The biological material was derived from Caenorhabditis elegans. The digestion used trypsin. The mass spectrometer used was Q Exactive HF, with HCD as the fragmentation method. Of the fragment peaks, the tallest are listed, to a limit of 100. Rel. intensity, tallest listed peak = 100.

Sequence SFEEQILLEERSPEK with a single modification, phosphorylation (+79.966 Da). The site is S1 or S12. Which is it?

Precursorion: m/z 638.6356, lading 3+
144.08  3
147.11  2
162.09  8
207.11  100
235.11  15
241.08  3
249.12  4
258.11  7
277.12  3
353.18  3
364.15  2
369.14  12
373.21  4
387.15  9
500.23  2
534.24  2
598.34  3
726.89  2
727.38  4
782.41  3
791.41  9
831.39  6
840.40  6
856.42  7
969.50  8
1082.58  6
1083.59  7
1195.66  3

It sits on S12: SFEEQILLEERS(+79.97)PEK. There is a fit between b2 at 235.11, b3 at 364.15 and y13++ at 840.40 and S12, and none between b2 at 235.11, b3 at 364.15 and y13++ at 840.40 and S1.

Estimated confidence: very high, 99%
Assignments: y1 = 147.11, a2 = 207.11, b2 = 235.11, internal FE-CO = 249.12, internal EQ = 258.11, internal FE = 277.12, b3 = 364.15, internal EEQ-H2O = 369.14, y3 = 373.21, internal EEQ = 387.15, internal EEQI = 500.23, y5-H3PO4 = 598.34, y12-H3PO4++ = 726.89, y6-H3PO4 = 727.38, y13-H3PO4++ = 791.41, y13-H2O++ = 831.39, y13++ = 840.40, y7-H3PO4 = 856.42, y8-H3PO4 = 969.50, y9-H3PO4 = 1082.58, y9-H3PO4 isotope = 1083.59